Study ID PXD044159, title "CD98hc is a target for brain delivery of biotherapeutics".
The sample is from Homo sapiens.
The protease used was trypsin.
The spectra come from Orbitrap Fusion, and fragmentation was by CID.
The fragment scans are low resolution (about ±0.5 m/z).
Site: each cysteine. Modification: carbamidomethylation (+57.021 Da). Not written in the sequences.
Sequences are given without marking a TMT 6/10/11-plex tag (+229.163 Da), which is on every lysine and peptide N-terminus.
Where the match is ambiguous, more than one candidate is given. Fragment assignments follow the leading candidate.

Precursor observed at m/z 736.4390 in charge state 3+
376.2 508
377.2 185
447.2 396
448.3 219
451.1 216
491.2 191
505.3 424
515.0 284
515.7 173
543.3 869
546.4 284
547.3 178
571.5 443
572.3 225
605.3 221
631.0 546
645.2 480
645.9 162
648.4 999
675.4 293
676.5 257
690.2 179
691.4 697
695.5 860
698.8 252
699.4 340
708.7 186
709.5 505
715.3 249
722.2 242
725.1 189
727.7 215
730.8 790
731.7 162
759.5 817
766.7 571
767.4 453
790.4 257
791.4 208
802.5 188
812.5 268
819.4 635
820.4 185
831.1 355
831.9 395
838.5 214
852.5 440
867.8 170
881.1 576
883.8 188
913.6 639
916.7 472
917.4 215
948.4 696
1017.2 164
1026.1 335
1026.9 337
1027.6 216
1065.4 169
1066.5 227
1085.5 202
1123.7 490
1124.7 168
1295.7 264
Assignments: 376.2 -> y1 +K; 447.2 -> y2 +A; 546.4 -> y3 +V; 675.4 -> y4 +E; 790.4 -> y5 +D; 1066.5 -> y7 +FQ(+0.98); 515.0 -> b5++; 571.5 -> b6++ +L; 645.2 -> b7++ +F; 709.5 -> b8++ +Q(+0.98); 831.9 -> b10++ +DE; 881.1 -> b11++ +V; 916.7 -> b12++ +A; 730.8 -> precursor-H2O+++; 377.2 -> y1 M+1
Peptide matches:
  AKLEQLFQ(+0.98)DEVAK (0.65)
  AKLEQLFQDEVAK picked at isotope +1 (0.10)
  AKLEQ(+0.98)LFQDEVAK (0.10)
Taxon: Homo sapiens